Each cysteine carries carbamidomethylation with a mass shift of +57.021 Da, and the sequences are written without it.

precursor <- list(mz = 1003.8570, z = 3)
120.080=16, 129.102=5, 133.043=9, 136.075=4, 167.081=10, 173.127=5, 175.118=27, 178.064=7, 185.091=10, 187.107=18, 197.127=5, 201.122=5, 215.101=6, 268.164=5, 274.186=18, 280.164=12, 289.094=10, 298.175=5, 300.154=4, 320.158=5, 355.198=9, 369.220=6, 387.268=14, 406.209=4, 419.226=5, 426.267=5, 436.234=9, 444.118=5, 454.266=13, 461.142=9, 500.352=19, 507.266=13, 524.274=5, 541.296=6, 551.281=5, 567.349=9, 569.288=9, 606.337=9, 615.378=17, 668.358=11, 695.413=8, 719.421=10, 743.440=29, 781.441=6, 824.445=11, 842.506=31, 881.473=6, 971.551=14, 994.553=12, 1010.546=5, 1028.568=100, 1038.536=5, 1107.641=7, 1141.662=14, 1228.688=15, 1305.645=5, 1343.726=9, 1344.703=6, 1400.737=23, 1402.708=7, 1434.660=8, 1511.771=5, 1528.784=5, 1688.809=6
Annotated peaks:
y1 +R 175.118
y2 +V 274.186
y3 +L 387.268
y4 +L 500.352
y5 +D 615.378
y6 +Q 743.440
y7 +V 842.506
y8 +E 971.551
y9 +G 1028.568
y10 +L 1141.662
y11 +S 1228.688
y12 +D 1343.726
y13 +G 1400.737
y14 +Q 1528.784
y15 +C 1688.809
b2 +DV 215.101
b6 569.288
b7 +V 668.358
b8 +L 781.441
b10 +QE 1038.536
y9-H2O 1010.546
y11-NH3²⁺ 606.337
y14-NH3 1511.771
b6-H2O 551.281
a2 187.107
a6 541.296
int. PS-H2O 167.081
int. SL-CO 173.127
int. PS 185.091
int. VP 197.127
int. SL 201.122
int. PSL-H2O 280.164
int. CQ 289.094
int. PSL 298.175
int. EGL 300.154
int. PSLG 355.198
int. PSLGV 454.266
int. CQGD 461.142
int. PSLGVL 567.349
immonium C(cam) 133.043
Best candidate: DVPSLGVLQEGLLCQGDSLGEVQDLLVR [0.90]
Molecular formula: C129H217N35O45S
Cleavages seen: 20 of 27
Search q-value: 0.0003
From protein: Bromodomain adjacent to zinc finger domain protein 2A (BAZ2A, Q9UIF9)
Position in protein: 875-902
Species: Homo sapiens
Order not shown by the fragments: D1-V2, P3-G6, Q9-E10, G11-L13

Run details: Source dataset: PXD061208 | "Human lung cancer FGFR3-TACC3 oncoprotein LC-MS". The sample comes from Homo sapiens. Experimental condition: strain: A549; material: cell lysate immunoprecipitate; genotype: FGFR3 overexpression; extract: anti-FLAG immunoprecipitation. The sample was digested using trypsin. Fragmentation: HCD; instrument: Orbitrap Exploris 480.